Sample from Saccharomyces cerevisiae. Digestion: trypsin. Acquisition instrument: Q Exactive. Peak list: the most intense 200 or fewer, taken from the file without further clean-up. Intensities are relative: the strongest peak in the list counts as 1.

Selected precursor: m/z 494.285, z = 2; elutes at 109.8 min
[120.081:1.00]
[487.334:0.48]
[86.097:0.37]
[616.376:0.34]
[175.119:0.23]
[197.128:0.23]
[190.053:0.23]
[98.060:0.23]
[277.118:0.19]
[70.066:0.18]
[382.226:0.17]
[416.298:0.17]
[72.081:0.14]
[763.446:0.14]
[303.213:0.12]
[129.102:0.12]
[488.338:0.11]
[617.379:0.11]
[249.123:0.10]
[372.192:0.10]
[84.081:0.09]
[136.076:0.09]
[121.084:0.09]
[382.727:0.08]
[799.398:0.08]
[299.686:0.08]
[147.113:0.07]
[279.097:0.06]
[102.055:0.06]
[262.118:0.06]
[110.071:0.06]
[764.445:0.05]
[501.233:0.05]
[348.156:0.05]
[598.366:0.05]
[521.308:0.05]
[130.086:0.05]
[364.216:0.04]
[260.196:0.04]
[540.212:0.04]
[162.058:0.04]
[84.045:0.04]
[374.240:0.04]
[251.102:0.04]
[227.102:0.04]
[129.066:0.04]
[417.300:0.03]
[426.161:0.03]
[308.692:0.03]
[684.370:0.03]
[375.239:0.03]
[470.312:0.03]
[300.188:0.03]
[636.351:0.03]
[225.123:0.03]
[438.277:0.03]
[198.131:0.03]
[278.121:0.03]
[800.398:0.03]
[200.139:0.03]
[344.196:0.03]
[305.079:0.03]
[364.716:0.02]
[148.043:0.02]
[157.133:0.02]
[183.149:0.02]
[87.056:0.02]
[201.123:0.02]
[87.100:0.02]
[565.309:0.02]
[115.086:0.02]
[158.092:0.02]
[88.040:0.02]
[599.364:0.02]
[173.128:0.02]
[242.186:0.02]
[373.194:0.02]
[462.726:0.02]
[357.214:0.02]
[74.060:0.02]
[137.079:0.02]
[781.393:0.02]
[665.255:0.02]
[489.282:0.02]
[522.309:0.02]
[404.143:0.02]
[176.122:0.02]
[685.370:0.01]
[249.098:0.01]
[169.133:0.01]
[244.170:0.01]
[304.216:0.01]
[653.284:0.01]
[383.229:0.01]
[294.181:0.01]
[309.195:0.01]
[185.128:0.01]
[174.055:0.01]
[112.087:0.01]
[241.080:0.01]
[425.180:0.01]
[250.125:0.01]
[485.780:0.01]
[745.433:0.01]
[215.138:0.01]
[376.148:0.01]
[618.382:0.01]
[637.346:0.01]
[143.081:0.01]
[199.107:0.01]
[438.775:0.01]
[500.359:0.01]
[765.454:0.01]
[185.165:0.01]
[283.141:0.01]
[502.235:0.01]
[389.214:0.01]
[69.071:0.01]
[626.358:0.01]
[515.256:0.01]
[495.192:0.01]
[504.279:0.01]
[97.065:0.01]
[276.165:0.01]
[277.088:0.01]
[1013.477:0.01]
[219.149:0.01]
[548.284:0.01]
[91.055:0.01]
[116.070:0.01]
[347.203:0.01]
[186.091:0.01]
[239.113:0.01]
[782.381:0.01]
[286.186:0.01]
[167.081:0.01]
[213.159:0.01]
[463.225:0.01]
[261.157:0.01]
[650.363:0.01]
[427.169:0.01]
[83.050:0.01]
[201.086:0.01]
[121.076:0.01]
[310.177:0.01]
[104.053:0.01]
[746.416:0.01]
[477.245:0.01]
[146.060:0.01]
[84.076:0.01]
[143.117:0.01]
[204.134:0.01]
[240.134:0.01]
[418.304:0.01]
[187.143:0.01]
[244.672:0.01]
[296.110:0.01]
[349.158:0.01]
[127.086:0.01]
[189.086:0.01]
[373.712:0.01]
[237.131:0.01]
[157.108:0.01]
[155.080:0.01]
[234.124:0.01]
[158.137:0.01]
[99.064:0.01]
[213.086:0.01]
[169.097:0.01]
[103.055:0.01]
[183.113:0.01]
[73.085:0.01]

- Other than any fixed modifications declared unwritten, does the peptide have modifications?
  Yes, list cyclisation to pyroglutamate on the N-terminus.

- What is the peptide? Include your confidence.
  #1 (pyro)-QIFEALKR - 0.99

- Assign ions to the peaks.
  y1 175.12, y2 303.21, y3 416.30, y4 487.33, y4^2 244.17, y5 616.38, y5^2 308.69, y6 763.45, y6^2 382.23, b2 225.12, b3 372.19, b4 501.23, y1-18 157.11, y1-17 158.09, y2-17 286.19, y4-17 470.31, y5-18 598.37, y5-18^2 299.69, y6-18 745.43, y6-17 746.42, y6-17^2 373.71, a1 84.05, a2 197.13, a3 344.20, internal AL-28 157.13, internal AL 185.13, internal EA 201.09, internal LK 242.19, internal FE-28 249.12, internal IF 261.16, internal FE 277.12, internal FEA 348.16, immonium K-17 84.08, immonium L/I 86.10, immonium E 102.06, immonium R-17 112.09, immonium F 120.08, immonium L/I iso1 87.10, immonium F iso1 121.08, internal AL-28 iso1 158.14, y1 iso1 176.12, a2 iso1 198.13, y4^2 iso1 244.67, internal FE-28 iso1 250.13, internal FE iso1 278.12, y5-18^2 iso1 300.19, y2 iso1 304.22, y5^2 iso1 309.20, internal FEA iso1 349.16, b3 iso1 373.19, y6^2 iso1 382.73, y6^2 iso2 383.23, y3 iso1 417.30, y3 iso2 418.30, y4 iso1 488.34, b4 iso1 502.24, y5-18 iso1 599.36, y5 iso1 617.38, y5 iso2 618.38, y6 iso1 764.45, y6 iso2 765.45

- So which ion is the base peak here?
  At m/z 120.081 the ion is immonium F, which denotes the immonium ion of phenylalanine.

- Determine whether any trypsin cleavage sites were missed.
  Yes, 1; the enzyme did not cut after K7.